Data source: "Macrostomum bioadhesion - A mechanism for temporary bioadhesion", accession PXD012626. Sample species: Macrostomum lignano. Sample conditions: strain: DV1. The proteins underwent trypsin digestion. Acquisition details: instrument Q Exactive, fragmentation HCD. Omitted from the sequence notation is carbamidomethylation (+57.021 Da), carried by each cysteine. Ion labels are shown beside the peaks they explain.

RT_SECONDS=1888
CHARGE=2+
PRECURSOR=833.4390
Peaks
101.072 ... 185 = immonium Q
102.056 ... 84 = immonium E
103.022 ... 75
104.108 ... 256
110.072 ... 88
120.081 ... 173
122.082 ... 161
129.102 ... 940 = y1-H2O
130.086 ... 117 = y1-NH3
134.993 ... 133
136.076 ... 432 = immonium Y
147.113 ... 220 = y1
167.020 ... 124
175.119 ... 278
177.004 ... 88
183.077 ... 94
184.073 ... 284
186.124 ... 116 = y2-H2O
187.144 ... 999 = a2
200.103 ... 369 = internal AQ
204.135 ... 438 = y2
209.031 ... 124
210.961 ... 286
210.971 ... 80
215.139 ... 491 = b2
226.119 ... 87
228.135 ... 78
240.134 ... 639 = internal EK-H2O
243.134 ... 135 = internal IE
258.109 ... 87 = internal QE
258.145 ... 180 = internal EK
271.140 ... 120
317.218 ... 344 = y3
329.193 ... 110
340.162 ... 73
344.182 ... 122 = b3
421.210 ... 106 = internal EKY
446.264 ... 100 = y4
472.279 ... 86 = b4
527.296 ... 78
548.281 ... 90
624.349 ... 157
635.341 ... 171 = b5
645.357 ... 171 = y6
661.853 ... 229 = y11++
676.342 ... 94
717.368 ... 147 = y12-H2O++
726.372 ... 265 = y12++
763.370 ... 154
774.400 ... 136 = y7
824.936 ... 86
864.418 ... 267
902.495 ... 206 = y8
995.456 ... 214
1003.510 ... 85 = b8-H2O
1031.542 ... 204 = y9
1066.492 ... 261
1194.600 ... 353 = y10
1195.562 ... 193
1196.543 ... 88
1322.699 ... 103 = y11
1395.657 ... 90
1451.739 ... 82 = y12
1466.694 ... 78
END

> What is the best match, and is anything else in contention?
TIEKYEKEAQELGK (99%)

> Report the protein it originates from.
Elongation factor 1-alpha (A0A1I8GGZ6), residues 39 to 52; number of other genes with the same peptide: 6.

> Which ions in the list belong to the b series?
b2, b3, b4 and b5.